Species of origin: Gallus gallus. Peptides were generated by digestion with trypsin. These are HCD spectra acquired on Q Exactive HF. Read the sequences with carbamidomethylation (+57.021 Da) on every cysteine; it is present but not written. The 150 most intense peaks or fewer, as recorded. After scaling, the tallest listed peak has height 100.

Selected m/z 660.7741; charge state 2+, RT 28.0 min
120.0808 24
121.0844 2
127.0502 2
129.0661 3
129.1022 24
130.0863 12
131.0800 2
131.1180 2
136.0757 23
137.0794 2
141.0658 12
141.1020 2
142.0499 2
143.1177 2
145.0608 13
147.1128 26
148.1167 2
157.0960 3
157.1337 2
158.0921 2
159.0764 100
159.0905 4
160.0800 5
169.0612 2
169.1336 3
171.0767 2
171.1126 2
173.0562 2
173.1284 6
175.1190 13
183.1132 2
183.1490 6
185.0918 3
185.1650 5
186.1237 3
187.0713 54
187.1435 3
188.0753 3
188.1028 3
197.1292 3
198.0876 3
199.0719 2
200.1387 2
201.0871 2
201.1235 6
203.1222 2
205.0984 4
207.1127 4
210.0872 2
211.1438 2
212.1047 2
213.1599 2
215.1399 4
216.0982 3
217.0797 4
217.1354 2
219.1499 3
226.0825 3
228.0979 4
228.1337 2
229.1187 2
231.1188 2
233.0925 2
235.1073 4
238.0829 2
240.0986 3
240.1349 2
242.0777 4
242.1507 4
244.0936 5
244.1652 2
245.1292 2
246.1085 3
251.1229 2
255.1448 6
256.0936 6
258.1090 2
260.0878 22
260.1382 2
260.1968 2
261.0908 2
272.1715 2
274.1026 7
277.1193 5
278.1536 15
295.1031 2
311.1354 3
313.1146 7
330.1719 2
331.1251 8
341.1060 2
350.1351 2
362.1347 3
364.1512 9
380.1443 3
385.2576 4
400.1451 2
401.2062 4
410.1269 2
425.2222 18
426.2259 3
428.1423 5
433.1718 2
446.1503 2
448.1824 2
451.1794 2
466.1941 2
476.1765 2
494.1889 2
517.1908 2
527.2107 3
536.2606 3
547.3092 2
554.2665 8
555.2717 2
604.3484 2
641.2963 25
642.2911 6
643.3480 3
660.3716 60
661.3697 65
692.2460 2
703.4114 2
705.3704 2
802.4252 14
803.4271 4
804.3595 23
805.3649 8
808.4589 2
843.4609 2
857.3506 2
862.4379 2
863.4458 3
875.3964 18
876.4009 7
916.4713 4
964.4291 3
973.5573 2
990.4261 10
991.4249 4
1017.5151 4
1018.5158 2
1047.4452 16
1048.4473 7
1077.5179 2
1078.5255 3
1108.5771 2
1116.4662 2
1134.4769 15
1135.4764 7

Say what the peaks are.
a(2)+ 159.0764
b(2)+ 187.0713
y(1)+ 147.1128
y(5)+ 641.2963
immonium F 120.0808
y(1)-H2O+ 129.1022
immonium Y 136.0757
y(6)+ 804.3595
internal-SGD 260.0878
y(7)+ 875.3964
y(3)+ 425.2222
y(9)+ 1047.4452
y(10)+ 1134.4769
y(2)+ 278.1536
internal-SG 145.0608
y(1)-NH3+ 130.0863
y(8)+ 990.4261
internal-SEF 364.1512
y(4)+ 554.2665
b(4)+ 331.1251
y(6)+ isotope 805.3649
y(7)+ isotope 876.4009
y(9)+ isotope 1048.4473
b(4)-H2O+ 313.1146
y(10)+ isotope 1135.4764
b(3)+ 274.1026
b(3)-H2O+ 256.0936
internal-EF 277.1193
a(2)+ isotope 160.0800
internal-GDA 244.0936
b(5)-H2O+ 428.1423
internal-AY-CO 207.1127
internal-SE 217.0797
internal-SGD-H2O 242.0777
internal-AY 235.1073
y(8)+ isotope 991.4249
internal-YSE-H2O 362.1347
internal-ASG 216.0982
internal-YSE 380.1443
y(3)+ isotope 426.2259
internal-ASG-H2O 198.0876
internal-YSEF 527.2107
b(2)+ isotope 188.0753
a(3)+ 246.1085
b(5)+ 446.1503
immonium F isotope 121.0844
immonium Y isotope 137.0794
internal-GD 173.0562
y(10)-H2O+ 1116.4662
internal-SE-H2O 199.0719
internal-DAY 350.1351
internal-SGD isotope 261.0908
internal-AYSE 451.1794
y(1)+ isotope 148.1167
y(4)+ isotope 555.2717
internal-SG-H2O 127.0502
b(2)-H2O+ 169.0612
b(6)+ 517.1908

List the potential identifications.
DASGDAYSEFMK (almost certain, 99%)

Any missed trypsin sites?
No missed sites.

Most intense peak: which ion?
The signal at m/z 159.0764 is annotated a(2)+: the first 2 residues (DA), charge 1+, minus CO.

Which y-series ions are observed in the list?
y1, y2, y3, y4, y5, y6, y7, y8, y9 and y10.